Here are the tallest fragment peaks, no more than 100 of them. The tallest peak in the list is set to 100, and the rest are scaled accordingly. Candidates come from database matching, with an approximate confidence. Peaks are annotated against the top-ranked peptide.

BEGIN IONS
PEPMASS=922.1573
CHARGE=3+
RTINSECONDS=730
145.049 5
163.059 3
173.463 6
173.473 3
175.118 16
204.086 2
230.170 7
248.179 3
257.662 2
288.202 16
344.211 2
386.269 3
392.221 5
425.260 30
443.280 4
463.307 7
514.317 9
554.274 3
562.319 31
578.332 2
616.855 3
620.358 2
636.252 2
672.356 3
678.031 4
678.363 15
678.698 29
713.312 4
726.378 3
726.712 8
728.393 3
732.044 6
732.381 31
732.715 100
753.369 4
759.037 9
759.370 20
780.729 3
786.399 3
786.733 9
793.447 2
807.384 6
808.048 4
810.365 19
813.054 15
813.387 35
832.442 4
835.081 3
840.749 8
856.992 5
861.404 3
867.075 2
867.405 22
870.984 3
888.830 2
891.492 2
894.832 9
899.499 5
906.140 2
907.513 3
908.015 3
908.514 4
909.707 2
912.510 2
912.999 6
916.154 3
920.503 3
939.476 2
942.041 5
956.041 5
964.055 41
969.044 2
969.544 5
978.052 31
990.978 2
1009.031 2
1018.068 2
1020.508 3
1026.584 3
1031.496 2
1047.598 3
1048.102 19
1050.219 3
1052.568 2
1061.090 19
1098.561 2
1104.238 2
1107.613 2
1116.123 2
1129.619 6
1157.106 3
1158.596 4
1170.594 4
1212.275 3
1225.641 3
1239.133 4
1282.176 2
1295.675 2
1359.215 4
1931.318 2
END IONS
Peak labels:
| m/z | ion |
|---|---|
| 175.118 | y1 +R |
| 288.202 | y2 +I |
| 425.260 | y3 +H |
| 562.319 | y4 +H |
| 713.312 | y5 +C[+47.9847] |
| 810.365 | y6 +P |
| 386.269 | b1 +[+229.1629]-R |
| 908.514 | b7 |
| 616.855 | b10++ +APR |
| 870.984 | b15++ |
| 978.052 | b17++ +TI |
| 1026.584 | b18++ +P |
| 1170.594 | b20++ +C[+47.9847]H |
| 1239.133 | b21++ +H |
| 1295.675 | b22++ +I |
| 891.492 | b7-NH3 |
| 912.510 | b16-H2O++ |
| 912.999 | b16-NH3++ |
| 969.044 | b17-H2O++ |
| 969.544 | b17-NH3++ |
| 1018.068 | b18-NH3++ |
| 916.154 | parent-H2O+++ |
| 636.252 | internal PC[+47.9847]HHI |
| 230.170 | intact tag |
Call: [+229.1629]-RAPAPGEAPRPPNTVTIPC[+47.9847]HHIR, possible, 40%; else other, possible, 60%

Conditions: The biological material was derived from Thermochaetoides thermophila. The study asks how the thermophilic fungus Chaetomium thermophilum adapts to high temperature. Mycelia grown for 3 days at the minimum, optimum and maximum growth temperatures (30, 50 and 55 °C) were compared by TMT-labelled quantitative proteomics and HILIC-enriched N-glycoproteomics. Proteolytic enzyme: trypsin. Instrument used: Q Exactive Plus. Fragmentation used: HCD.